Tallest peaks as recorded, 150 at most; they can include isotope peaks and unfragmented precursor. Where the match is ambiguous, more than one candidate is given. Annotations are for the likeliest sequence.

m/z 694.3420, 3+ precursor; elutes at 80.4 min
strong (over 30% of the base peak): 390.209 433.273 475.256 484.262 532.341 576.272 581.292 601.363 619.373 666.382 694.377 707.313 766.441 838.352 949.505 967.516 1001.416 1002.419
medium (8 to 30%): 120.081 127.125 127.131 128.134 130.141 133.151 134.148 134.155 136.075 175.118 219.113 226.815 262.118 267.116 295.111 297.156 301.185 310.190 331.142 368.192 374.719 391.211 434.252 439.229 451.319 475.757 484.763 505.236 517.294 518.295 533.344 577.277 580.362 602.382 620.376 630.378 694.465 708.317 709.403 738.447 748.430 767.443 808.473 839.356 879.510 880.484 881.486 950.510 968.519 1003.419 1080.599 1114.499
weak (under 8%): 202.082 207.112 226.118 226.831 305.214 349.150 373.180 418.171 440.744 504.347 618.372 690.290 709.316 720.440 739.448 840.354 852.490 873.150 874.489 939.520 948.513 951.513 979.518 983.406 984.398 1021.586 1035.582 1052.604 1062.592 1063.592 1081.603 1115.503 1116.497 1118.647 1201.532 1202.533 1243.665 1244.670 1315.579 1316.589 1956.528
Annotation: 175.118 (y1 +R), 390.209 (y4 +SGA), 505.236 (y5 +D), 576.272 (y6 +A), 707.313 (y7 +M), 838.352 (y8 +M), 1001.416 (y9 +Y), 1114.499 (y10 +I), 1201.532 (y11 +S), 1315.579 (y12 +N), 433.273 (b1 +[+304.2071]-Q), 532.341 (b2 +V), 619.373 (b3 +S), 766.441 (b4 +F), 880.484 (b5 +N), 967.516 (b6 +S), 1080.599 (b7 +I), 1243.665 (b8 +Y), 373.180 (y4-NH3), 690.290 (y7-NH3), 983.406 (y9-H2O), 984.398 (y9-NH3), 601.363 (b3-H2O), 748.430 (b4-H2O), 949.505 (b6-H2O), 1062.592 (b7-H2O), 504.347 (a2), 738.447 (a4), 852.490 (a5), 939.520 (a6), 1052.604 (a7), 202.082 (internal NS), 262.118 (internal FN), 267.116 (internal YM-CO), 295.111 (internal YM), 331.142 (internal SFN-H2O), 349.150 (internal SFN), 120.081 (Imm-F), 136.075 (Imm-Y), 305.214 (cleaved tag), 127.125 (reporter ion), 127.131 (reporter ion), 128.134 (reporter ion), 130.141 (reporter ion), 133.151 (reporter ion), 134.148 (reporter ion), 134.155 (reporter ion), 391.211 (y4 isotope), 533.344 (b2 isotope), 577.277 (y6 isotope), 620.376 (b3 isotope), 708.317 (y7 isotope), 709.316 (y7 2nd isotope), 739.448 (a4 isotope), 767.443 (b4 isotope), 839.356 (y8 isotope), 840.354 (y8 2nd isotope), 881.486 (b5 isotope), 950.510 (b6-H2O isotope), 951.513 (b6-H2O 2nd isotope), 968.519 (b6 isotope), 1002.419 (y9 isotope), 1003.419 (y9 2nd isotope), 1063.592 (b7-H2O isotope), 1081.603 (b7 isotope), 1115.503 (y10 isotope), 1116.497 (y10 2nd isotope), 1202.533 (y11 isotope), 1244.670 (b8 isotope), 1316.589 (y12 isotope)
Potential peptides:
- [+304.2071]-QVSFNSIYMMADSGAR | 0.99
Modified residues: a TMTpro tag on the N-terminus; Calculated mass: 2080.0042 Da; Error: -0.0 ppm; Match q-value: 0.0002; Measured neutral mass: 2080.004 Da

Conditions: For digestion, trypsin was used. The instrument was Orbitrap Fusion Lumos.